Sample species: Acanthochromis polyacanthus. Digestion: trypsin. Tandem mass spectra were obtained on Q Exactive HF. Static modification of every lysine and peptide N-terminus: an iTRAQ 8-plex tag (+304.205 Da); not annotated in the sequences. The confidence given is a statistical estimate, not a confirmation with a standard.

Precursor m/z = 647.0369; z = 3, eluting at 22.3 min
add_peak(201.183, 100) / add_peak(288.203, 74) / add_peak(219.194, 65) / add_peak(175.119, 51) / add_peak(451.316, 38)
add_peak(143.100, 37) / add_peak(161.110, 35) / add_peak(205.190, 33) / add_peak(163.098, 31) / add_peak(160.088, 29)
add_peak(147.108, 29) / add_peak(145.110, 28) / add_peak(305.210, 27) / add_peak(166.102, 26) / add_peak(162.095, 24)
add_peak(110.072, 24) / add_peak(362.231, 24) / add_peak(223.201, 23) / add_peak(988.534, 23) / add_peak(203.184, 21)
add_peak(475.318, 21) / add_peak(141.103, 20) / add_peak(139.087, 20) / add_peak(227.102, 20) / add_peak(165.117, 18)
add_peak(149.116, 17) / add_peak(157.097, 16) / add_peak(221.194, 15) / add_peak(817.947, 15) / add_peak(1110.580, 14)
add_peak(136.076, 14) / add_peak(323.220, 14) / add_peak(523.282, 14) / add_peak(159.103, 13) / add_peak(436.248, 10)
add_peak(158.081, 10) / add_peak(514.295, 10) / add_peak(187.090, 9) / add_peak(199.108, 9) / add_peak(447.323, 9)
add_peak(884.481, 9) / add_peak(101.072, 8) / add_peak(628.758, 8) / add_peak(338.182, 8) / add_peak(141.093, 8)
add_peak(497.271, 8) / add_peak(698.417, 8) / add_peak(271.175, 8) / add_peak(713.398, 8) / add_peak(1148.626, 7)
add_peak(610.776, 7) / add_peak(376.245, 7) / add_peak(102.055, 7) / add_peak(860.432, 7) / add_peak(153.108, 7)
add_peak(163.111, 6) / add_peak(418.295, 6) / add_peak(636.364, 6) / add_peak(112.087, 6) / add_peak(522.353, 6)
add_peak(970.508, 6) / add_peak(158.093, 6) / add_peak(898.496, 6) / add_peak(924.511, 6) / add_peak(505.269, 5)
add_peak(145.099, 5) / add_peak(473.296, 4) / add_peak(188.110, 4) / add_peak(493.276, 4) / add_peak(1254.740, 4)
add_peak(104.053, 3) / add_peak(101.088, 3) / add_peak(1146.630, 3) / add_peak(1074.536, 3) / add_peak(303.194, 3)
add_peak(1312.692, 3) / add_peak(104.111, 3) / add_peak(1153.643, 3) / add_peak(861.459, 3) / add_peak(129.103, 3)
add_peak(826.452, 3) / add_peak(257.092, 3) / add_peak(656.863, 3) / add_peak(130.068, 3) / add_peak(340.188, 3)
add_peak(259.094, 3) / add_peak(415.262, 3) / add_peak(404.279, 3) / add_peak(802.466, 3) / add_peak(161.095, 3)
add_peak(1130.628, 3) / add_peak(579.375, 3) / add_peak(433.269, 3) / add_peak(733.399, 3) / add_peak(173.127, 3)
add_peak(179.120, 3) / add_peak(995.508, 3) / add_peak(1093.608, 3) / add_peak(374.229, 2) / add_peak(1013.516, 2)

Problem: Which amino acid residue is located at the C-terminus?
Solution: Arginine, written R.

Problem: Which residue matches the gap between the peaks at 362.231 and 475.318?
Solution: The gap comes to 113.087. The residue that fits is leucine or isoleucine (L/I), residue mass 113.084.

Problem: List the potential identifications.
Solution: GIPTRPEGEAIPELR - 0.99

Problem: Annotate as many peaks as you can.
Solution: 175.12 [y1+], 288.20 [y2+], 514.30 [y4+], 698.42 [y6+], 884.48 [y8+], 1013.52 [y9+], 1110.58 [y10+], 362.23 [b1+], 475.32 [b2+], 415.26 [b5++], 1312.69 [b10+], 656.86 [b10++], 713.40 [b11++], 826.45 [b13++], 158.09 [y1-NH3+], 271.18 [y2-NH3+], 497.27 [y4-NH3+], 995.51 [y9-H2O+], 817.95 [b13-NH3++], 447.32 [a2+], 340.19 [int(IPE)], 102.06 [imm. E], 112.09 [imm. R-NH3], 305.21 [cleaved tag]

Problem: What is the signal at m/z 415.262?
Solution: The peak at m/z 415.262 is b5++: the first 5 residues (GIPTR), charge 2+.

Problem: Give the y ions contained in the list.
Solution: y1, y2, y4, y6, y8, y9 and y10.

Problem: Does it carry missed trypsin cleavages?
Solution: Count: 0.

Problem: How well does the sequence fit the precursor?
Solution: The calculated m/z comes out at 647.0353, for an error of +2.4 ppm.